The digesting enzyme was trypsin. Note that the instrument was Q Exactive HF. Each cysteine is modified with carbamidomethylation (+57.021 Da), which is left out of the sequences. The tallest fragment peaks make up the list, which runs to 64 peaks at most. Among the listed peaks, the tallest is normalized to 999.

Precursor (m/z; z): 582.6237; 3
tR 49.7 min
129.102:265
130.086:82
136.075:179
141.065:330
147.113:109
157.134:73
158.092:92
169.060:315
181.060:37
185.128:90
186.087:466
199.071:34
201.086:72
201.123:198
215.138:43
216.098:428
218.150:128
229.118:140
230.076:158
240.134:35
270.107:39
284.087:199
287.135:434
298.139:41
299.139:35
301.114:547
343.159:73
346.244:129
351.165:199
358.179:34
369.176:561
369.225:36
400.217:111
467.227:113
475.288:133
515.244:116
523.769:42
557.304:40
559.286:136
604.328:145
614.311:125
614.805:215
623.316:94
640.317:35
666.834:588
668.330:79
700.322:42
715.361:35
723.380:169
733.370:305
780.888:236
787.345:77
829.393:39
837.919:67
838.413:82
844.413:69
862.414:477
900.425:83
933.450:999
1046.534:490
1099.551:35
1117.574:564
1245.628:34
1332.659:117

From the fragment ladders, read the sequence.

Since the precursor at m/z 582.6237 has charge 3+, its neutral mass is 1744.849 Da.

For the y series, read from the C-terminus and start from water plus a proton (19.018):
y1 147.113: +128.095 = K
y2 218.150: +71.037 = A
y3 346.244: +128.094 = K
y4 475.288: +129.044 = E
y5 604.328: +129.040 = E
y6 733.370: +129.042 = E
y7 862.414: +129.044 = E
y8 933.450: +71.036 = A
y9 1046.534: +113.084 = L/I
y10 1117.574: +71.040 = A
y11 1245.628: +128.054 = Q
y12 1332.659: +87.031 = S
Whole peptide (MH+) minus the last y ion: 413.20 = an unresolved gap

b series, reading in from the N-terminus, initial value a proton (1.007):
b2 186.087: +185.080 = perhaps A + N, or G + Q (order unknown)
b3 301.114: +115.027 = D
b? 700.322: +399.208 = an unresolved gap

From b 301.114, y 1332.659 and the neutral mass: 113.09 = L/I

These steps get as far as <185.080>DLSQALAEEEEKAK, leaving the gaps open. Any L could be I.

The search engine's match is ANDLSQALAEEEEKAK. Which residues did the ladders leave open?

AN weighs 185.080, for the gap of 185.080.
The peptide's calculated mass is 1744.848 Da.

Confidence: high
Peak annotations:
m/z 933.450: y8
m/z 666.834: y12^2
m/z 1117.574: y10
m/z 301.114: b3
m/z 1046.534: y9
m/z 862.414: y7
m/z 186.087: b2
m/z 287.135: SQA internal
m/z 216.098: SQ internal
m/z 169.060: b2-NH3
m/z 733.370: y6
m/z 129.102: y1-H2O
m/z 780.888: y14^2
m/z 614.805: y11-NH3^2
m/z 284.087: b3-NH3
m/z 201.123: y2-NH3
m/z 723.380: y13^2
m/z 230.076: ND internal
m/z 604.328: y5
m/z 229.118: DL internal
m/z 559.286: y10^2
m/z 475.288: y4
m/z 346.244: y3
m/z 218.150: y2
m/z 614.311: y11-H2O^2
m/z 1332.659: y12
m/z 467.227: y8^2
m/z 400.217: LSQA internal
m/z 147.113: y1
m/z 623.316: y11^2
m/z 158.092: a2
m/z 185.128: AL internal
m/z 130.086: y1-NH3
m/z 343.159: NDL internal
m/z 157.134: AL-CO internal
m/z 201.086: AE internal
m/z 844.413: y7-H2O
m/z 837.919: y15^2
m/z 700.322: b7
m/z 523.769: y9^2
m/z 829.393: y15-NH3^2
m/z 715.361: y6-H2O
m/z 1099.551: y10-H2O
m/z 1245.628: y11
m/z 358.179: y6-H2O^2